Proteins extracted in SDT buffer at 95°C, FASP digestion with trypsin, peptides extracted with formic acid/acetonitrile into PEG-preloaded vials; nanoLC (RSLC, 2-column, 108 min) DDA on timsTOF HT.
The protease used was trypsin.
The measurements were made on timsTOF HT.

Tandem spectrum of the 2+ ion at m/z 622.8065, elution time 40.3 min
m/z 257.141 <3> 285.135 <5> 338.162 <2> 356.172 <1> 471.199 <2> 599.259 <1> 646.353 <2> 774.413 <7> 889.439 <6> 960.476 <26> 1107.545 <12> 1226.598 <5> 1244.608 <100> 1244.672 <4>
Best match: HFADGAATELGR
Probability: 90%
Modified residues: none
Calculated mass: 1243.5945 Da
Precursor mass error: +3.1 ppm
Share of listed intensity explained: 95%
Stretches of unproven order: G5-A6, A7-R12
Matched peaks:
ion	m/z
y6	646.353
y8	774.413
y9	889.439
y10	960.476
y11	1107.545
b2	285.135
b3	356.172
b4	471.199
b6	599.259
b3-H2O	338.162
a2	257.141
p	1244.608